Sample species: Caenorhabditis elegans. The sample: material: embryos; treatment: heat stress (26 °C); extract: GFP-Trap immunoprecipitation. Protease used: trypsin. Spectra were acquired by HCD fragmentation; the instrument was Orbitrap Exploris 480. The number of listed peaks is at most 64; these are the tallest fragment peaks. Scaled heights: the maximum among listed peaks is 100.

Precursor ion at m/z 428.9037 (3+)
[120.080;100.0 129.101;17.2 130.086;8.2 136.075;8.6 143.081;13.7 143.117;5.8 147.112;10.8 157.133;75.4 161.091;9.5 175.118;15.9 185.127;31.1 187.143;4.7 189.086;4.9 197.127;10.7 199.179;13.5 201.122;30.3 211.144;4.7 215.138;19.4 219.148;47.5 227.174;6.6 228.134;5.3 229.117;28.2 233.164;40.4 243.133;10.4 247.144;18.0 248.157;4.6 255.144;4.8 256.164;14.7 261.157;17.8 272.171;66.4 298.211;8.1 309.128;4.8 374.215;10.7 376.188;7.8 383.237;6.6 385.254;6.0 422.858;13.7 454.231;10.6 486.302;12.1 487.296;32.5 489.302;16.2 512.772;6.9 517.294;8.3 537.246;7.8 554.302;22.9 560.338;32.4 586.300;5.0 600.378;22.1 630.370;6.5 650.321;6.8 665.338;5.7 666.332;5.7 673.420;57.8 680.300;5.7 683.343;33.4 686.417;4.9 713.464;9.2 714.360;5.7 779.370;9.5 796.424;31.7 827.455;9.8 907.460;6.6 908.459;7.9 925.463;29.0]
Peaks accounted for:
147.112: y1 +K
383.237: y3 +HV
554.302: y5 +GN
683.343: y6 +E
796.424: y7 +I
925.463: y8 +E
512.772: y9^2 +V
586.300: y10^2 +F
261.157: b2 +IF
129.101: y1-18
130.086: y1-17
665.338: y6-18
907.460: y8-18
454.231: y8-18^2
233.164: a2
309.128: GNH internal
120.080: immonium F
Leading candidate: IFVEIEGNHVK (prob. 0.99)
Molecular formula: C59H93N15O17
Calculated mass: 1283.6874 Da
Error: +1.5 ppm
Share of listed intensity explained: 32%
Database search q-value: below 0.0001
Source protein: Dynein heavy chain 1, axonemal (CELE_Y77E11A.7, U4PEX3)
Residues: 255-265
Residues whose order the peaks leave open: G7-N8, H9-V10